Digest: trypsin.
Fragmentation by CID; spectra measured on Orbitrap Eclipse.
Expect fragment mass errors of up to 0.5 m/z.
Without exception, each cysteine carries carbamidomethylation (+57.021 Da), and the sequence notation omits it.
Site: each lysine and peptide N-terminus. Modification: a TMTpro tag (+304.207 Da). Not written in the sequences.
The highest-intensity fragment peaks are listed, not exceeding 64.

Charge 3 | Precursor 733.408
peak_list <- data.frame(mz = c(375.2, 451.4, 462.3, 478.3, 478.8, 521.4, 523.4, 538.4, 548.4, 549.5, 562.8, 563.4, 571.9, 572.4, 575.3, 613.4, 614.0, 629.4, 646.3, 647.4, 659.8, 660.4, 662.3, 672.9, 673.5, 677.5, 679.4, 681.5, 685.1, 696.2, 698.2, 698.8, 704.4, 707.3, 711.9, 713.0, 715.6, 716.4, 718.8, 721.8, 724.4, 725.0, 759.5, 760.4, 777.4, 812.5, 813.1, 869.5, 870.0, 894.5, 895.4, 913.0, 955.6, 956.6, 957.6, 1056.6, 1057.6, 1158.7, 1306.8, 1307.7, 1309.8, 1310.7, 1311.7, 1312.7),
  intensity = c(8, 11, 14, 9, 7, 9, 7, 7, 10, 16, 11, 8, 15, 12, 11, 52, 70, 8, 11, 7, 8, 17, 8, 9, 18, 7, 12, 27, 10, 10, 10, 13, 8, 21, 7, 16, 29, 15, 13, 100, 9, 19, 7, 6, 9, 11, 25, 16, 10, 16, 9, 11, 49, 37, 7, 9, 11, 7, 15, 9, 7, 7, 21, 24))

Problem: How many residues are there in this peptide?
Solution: 18 amino acid residues.

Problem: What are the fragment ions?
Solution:
375.2: y3
462.3: y4
575.3: y5
646.3: y6
759.5: y7
955.6: y9
478.3: y9^2+
1056.6: y10
681.5: y13^2+
679.4: b3
894.5: b6
777.4: b12^2+
812.5: b13^2+
629.4: y6-NH3
613.4: b9-H2O^2+
895.4: b6 13C
956.6: y9 13C

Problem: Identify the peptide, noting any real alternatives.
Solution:
  NLFTGGFTTPVLALSAER, probability 0.99

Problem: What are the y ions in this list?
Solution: y3, y4, y5, y6, y7, y9, y10 and y13.

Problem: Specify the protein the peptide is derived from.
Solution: Low-specificity D-threonine aldolase (KY5_5127c, A0A291QFC8), residues 51 to 68.

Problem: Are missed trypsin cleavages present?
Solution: Zero missed sites.

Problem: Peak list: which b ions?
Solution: b3, b6, b12 and b13.